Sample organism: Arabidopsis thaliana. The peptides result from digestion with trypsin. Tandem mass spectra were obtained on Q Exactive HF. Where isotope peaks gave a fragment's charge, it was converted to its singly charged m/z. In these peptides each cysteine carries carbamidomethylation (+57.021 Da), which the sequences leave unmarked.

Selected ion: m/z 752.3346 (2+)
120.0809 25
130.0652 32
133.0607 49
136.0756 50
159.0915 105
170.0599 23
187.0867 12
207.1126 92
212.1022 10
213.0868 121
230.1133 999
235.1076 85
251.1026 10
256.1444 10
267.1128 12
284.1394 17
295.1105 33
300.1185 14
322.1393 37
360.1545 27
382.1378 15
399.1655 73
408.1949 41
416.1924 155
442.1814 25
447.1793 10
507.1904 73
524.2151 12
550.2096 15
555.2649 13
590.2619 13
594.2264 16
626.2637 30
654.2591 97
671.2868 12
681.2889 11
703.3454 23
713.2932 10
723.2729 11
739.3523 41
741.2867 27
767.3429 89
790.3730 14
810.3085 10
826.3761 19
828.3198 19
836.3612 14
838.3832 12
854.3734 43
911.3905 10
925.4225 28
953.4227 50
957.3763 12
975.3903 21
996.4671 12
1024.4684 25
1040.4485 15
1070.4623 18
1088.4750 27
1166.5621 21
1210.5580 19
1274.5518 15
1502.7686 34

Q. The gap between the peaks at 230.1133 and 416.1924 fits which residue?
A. With a residue mass of 186.0793, tryptophan (W) matches the gap of 186.0791.

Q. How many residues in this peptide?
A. Number of residues: 12.

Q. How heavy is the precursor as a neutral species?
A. Neutral mass: 1502.655 Da; formula: (m/z − 1.00728) × 2.

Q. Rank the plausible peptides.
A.
  AYSPDFM[Oxidation]FIWPN 99%

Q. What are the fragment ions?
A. 230.1133 [y2], 416.1924 [y3], 213.0868 [y2-NH3], 159.0915 [imm W], 654.2591 [internal PDFM[Oxidation]F], 207.1126 [a2], 767.3429 [internal PDFM[Oxidation]FI], 235.1076 [b2], 399.1655 [y3-NH3], 507.1904 [internal PDFM[Oxidation]], 953.4227 [y7-NH3], 136.0756 [imm Y], 133.0607 [y1], 408.1949 [internal M[Oxidation]FI], 322.1393 [b3], 295.1105 [internal FM[Oxidation]], 1088.4750 [b9], 360.1545 [internal PDF], 120.0809 [imm F], 442.1814 [internal FM[Oxidation]F], 975.3903 [b8], 828.3198 [b7], 1210.5580 [b10-CH4SO], 1070.4623 [b9-H2O], 284.1394 [internal WP], 1274.5518 [b10], 300.1185 [internal SPD], 555.2649 [internal FM[Oxidation]FI], 957.3763 [b8-H2O], 681.2889 [b6], 256.1444 [internal WP-CO], 212.1022 [y2-H2O], 251.1026 [internal YS], 810.3085 [b7-H2O], 911.3905 [b8-CH4SO]

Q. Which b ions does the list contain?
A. b2, b3, b6, b7, b8, b9 and b10.

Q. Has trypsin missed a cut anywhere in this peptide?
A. No, none.

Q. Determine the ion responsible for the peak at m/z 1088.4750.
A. At m/z 1088.4750: b9, corresponding to the first 9 residues (AYSPDFMFI), charge 1+.

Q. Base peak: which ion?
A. The peak at m/z 230.1133 is assigned to y2, which represents the last 2 residues (PN), charge 1+.